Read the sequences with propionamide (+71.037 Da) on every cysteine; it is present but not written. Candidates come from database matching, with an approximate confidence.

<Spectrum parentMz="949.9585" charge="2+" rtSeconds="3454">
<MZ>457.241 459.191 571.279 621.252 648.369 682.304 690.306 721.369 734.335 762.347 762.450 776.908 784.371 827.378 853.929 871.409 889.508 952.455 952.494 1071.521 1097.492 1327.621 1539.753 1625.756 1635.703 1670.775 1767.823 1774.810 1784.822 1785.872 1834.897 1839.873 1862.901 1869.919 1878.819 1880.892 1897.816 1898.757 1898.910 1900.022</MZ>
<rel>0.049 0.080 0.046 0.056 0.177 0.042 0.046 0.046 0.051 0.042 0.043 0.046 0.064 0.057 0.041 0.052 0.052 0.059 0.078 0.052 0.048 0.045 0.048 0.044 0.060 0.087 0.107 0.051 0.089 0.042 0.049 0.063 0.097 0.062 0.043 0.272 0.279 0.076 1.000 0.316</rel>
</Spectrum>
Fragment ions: 648.369 y6, 889.508 y8 +QI, 621.252 b7, 734.335 b8 +L, 853.929 y16-H2O 2+, 459.191 b5-H2O, 1898.910 precursor
Proposed peptide: SSSSQGSLM(+15.99)EQISSVVTR
Confidence: weak

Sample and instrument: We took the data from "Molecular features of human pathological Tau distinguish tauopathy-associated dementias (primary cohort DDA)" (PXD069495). Sample: Homo sapiens. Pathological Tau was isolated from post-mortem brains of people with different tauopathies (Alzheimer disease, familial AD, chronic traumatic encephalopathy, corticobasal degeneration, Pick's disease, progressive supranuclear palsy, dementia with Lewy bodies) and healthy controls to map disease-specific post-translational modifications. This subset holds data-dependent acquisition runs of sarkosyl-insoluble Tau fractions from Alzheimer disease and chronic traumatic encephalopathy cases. Cleaved with trypsin. Data acquired on timsTOF Pro.